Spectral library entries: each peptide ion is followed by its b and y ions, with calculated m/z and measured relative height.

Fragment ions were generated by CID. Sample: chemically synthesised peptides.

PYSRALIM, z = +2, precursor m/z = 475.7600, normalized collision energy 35
150.06 0.42 "y1"
252.63 0.03 "b4++"
261.12 0.24 "b2"
263.14 0.27 "y2"
288.15 0.02 "b5++"
302.19 0.01 "y5++"
344.69 0.43 "b6++"
345.70 0.04 "y6++"
348.16 0.03 "b3"
376.23 0.03 "y3"
401.23 1.00 "b7++"
427.23 0.03 "y7++"
447.26 0.10 "y4"
504.26 0.04 "b4"
575.29 0.04 "b5"
603.36 0.03 "y5"
688.38 0.55 "b6"
690.40 0.55 "y6"
801.46 0.76 "b7"
853.46 0.16 "y7"

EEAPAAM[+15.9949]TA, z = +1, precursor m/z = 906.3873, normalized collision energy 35
338.14 0.03 "y3"
409.18 0.04 "y4"
480.21 0.08 "y5"
498.22 0.02 "b5"
569.26 0.10 "b6"
577.27 1.00 "y6"
648.30 0.33 "y7"
716.29 0.24 "b7"
817.34 0.16 "b8"

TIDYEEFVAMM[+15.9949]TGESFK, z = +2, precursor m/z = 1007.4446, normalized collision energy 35
294.18 0.05 "y2"
381.21 0.13 "y3"
493.23 0.03 "b4"
509.22 0.03 "y9++"
510.26 0.11 "y4"
558.76 0.05 "y10++"
567.28 0.23 "y5"
622.27 0.03 "b5"
668.33 0.43 "y6"
751.31 0.10 "b6"
761.33 0.03 "y13++"
815.36 0.51 "y7"
842.87 0.20 "y14++"
898.38 0.25 "b7"
900.38 0.18 "y15++"
946.40 0.82 "y8"
956.92 0.10 "y16++"
997.45 0.10 "b8"
1017.44 1.00 "y9"
1068.49 0.20 "b9"
1116.51 0.51 "y10"
1199.53 0.25 "b10"
1263.57 0.36 "y11"
1346.56 0.30 "b11"
1392.62 0.18 "y12"
1447.61 0.20 "b12"
1504.63 0.07 "b13"
1521.66 0.10 "y13"
1633.68 0.25 "b14"
1684.72 0.02 "y14"
1720.71 0.07 "b15"
1799.75 0.03 "y15"
1867.78 0.10 "b16"